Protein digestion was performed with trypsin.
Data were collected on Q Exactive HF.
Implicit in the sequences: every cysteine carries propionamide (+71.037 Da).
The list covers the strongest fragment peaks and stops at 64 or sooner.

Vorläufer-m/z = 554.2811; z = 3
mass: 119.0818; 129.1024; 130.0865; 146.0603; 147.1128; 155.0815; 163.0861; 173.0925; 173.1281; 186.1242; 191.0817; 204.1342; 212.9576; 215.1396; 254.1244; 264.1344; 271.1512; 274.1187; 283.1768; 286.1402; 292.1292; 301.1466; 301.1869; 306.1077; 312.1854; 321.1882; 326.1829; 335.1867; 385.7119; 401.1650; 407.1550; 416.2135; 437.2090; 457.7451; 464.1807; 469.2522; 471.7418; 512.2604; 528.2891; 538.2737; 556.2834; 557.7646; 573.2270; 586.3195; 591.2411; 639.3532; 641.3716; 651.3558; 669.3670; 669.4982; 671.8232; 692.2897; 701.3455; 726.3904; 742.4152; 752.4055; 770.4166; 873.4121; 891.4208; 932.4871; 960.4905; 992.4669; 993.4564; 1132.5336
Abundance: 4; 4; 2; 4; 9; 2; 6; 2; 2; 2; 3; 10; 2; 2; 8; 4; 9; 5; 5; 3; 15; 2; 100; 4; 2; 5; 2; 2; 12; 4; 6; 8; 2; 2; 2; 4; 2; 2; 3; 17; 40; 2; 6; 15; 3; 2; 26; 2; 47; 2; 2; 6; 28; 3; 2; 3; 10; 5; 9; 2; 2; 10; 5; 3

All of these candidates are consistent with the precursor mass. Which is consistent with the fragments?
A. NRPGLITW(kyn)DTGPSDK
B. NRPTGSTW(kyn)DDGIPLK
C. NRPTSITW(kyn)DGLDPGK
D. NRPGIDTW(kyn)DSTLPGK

Answer: C
The b and y ion matches total 2 for A, 3 for B, 17 for C and 4 for D.

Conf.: 90%
Peak annotations: y1-H2O = 129.10; y1-NH3 = 130.09; y1 = 147.11; int PG = 155.08; y2-H2O = 186.12; y2 = 204.13; int IT = 215.14; b2-NH3 = 254.12; int TW(kyn)-CO = 264.13; b2 = 271.15; int TW(kyn)-H2O = 274.12; y3-H2O = 283.18; int PTS = 286.14; int TW(kyn) = 292.13; y3 = 301.19; int W(kyn)D = 306.11; b6-H2O²⁺ = 326.18; b6²⁺ = 335.19; b7²⁺ = 385.71; int DGLD = 401.17; int TW(kyn)D = 407.16; y4 = 416.21; y8-H2O²⁺ = 437.21; int TW(kyn)DG = 464.18; b4 = 469.25; b8-H2O²⁺ = 471.74; a5 = 528.29; b5-H2O = 538.27; b5 = 556.28; b10-H2O²⁺ = 557.76; y6 = 586.32; a6 = 641.37; b6-H2O = 651.36; b6 = 669.37; b12-H2O²⁺ = 671.82; y7 = 701.35; a7 = 742.42; b7-H2O = 752.41; b7 = 770.42; y8-H2O = 873.41; y8 = 891.42; b8 = 960.49; y9 = 992.47; b10 = 1132.53